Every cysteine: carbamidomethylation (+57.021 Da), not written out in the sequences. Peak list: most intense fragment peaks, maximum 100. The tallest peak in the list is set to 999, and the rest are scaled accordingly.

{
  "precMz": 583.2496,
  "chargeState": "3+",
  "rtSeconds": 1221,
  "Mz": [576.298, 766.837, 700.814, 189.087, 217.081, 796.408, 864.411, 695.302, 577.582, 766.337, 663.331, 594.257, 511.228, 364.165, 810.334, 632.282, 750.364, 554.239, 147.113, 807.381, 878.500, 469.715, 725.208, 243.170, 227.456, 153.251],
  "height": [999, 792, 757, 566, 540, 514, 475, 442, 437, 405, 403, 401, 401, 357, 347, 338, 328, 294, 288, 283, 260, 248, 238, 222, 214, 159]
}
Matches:
1. SEMHREPADTTEGCK (0.99)
Modifications: only the fixed ones
Chemical formula: C68H110N22O28S2
Mass error: -1.8 ppm
Explained intensity: 54%
Protein: Capping protein-inhibiting regulator of actin dynamics (CRACD, Q6ZU35)
Taxon: Homo sapiens
Residues the ladder does not order: S1-E2, E6-A8, T11-E12, G13-C14
Assignments: 147.11 = y1 | 364.17 = y3 | 594.26 = y5 | 695.30 = y6 | 810.33 = y7 | 554.24 = y10(2+) | 632.28 = y11(2+) | 700.81 = y12(2+) | 766.34 = y13(2+) | 511.23 = y13(3+) | 217.08 = b2 | 469.72 = b8(2+) | 189.09 = a2 | 577.58 = prec-NH3(3+)
Probable co-eluting peptide: VQRPEDASGGSSPSGTSK [z=3] - 576.30 = y6 | 663.33 = y7 | 750.36 = y8 | 807.38 = y9 | 864.41 = y10

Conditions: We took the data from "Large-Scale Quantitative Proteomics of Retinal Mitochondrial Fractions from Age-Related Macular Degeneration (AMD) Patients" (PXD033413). Sample species: Homo sapiens. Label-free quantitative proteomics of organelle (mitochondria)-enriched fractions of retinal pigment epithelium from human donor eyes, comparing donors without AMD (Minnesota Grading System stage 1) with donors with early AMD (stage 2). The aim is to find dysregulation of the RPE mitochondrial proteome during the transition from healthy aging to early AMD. Sample details: material: retinal pigment epithelium, organelle-enriched fraction; clinical group: no AMD (Minnesota Grading System stage 1). Protease: trypsin. MS/MS acquired on Orbitrap Fusion Lumos.